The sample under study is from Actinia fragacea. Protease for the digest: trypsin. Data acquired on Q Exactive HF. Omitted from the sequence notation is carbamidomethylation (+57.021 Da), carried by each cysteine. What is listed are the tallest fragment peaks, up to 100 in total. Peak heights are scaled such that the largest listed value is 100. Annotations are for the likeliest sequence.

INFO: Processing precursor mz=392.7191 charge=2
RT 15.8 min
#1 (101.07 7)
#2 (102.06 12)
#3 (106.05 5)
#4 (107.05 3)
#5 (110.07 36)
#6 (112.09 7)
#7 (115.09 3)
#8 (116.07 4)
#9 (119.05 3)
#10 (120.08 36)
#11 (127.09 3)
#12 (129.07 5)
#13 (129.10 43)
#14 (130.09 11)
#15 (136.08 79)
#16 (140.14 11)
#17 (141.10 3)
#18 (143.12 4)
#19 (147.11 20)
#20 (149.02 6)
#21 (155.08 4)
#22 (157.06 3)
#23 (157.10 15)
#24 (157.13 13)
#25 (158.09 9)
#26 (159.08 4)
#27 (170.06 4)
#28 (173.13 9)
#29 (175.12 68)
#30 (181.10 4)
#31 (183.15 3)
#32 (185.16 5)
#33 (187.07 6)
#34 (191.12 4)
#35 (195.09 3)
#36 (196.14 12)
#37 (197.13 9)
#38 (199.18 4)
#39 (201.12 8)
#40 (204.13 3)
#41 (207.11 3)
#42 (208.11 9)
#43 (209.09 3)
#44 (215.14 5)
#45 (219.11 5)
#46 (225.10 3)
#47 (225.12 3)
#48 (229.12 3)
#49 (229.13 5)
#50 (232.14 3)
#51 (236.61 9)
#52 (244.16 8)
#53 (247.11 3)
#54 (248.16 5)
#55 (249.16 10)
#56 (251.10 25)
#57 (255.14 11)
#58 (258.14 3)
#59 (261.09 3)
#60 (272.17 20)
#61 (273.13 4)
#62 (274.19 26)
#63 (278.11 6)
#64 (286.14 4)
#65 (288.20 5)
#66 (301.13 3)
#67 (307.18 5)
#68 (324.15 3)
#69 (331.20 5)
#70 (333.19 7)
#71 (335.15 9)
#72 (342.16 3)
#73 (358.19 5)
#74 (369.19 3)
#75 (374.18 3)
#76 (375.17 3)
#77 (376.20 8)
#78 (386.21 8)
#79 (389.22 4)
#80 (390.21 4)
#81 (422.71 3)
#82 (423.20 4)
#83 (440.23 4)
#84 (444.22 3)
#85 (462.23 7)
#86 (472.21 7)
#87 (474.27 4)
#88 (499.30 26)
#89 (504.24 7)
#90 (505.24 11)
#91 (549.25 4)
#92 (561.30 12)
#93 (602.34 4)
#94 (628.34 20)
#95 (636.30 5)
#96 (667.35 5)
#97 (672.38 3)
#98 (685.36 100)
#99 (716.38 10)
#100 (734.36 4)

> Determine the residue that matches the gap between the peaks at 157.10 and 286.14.
Delta = 129.04; match: glutamate (E) (residue mass 129.04).

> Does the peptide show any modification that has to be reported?
Nope.

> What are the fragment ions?
102.06	imm. E
112.09	imm. R-NH3
129.10	a(2)
157.10	b(2)
158.09	y(1)-NH3
175.12	y(1)
255.14	y(2)-NH3
258.14	a(3)
272.17	y(2)
286.14	b(3)
369.19	y(3)-NH3
386.21	y(3)
499.30	y(4)
628.34	y(5)
667.35	y(6)-H2O
685.36	y(6)

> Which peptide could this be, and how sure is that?
VGELNPR
Confidence in the match: 0.99